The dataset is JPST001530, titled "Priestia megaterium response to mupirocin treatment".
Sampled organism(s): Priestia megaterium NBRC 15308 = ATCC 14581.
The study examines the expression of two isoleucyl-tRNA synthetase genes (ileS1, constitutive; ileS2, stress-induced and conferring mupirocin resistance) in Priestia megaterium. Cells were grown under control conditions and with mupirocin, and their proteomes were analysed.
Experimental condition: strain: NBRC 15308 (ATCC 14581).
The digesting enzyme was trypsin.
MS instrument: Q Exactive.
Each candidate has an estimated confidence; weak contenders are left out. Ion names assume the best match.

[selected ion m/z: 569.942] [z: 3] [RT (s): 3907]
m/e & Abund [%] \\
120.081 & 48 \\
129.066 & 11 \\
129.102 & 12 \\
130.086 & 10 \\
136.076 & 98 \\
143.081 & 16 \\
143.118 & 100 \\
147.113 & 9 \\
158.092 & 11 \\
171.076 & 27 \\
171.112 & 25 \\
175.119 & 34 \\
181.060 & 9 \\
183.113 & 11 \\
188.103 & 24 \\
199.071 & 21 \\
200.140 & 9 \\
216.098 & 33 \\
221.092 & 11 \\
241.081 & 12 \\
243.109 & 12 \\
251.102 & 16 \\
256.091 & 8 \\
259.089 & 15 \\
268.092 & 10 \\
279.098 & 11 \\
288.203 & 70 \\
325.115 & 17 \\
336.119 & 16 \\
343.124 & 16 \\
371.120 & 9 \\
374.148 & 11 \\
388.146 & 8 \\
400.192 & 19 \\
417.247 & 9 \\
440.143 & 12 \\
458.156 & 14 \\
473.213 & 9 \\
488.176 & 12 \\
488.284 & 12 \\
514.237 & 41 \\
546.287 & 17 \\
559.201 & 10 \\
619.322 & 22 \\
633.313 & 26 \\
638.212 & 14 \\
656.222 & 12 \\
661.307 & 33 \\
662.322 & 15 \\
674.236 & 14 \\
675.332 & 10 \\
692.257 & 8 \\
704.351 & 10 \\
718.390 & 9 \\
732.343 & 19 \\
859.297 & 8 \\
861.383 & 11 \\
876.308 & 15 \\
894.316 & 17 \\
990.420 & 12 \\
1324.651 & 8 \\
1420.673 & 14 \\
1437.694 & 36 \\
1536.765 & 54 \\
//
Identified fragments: y1 = 147.113; y4 = 488.284; y5 = 619.322; y6 = 718.390; b3 = 400.192; b4 = 514.237; b5 = 661.307; b6 = 732.343; b7 = 861.383; b8 = 990.420; y1-H2O = 129.102; y1-NH3 = 130.086; a5 = 633.313; a6 = 704.351; F immonium = 120.081
Proposed peptides:
1) RQDNFAEEVMNQVK (99%)
Molecular formula: C71H114N22O25S | Monoisotopic mass: 1706.8046 Da | Cleavages seen: 9 of 13 | Protein match: Elongation factor Ts (tsf, A0A0B6AK42) | Observed mass: 1706.804 Da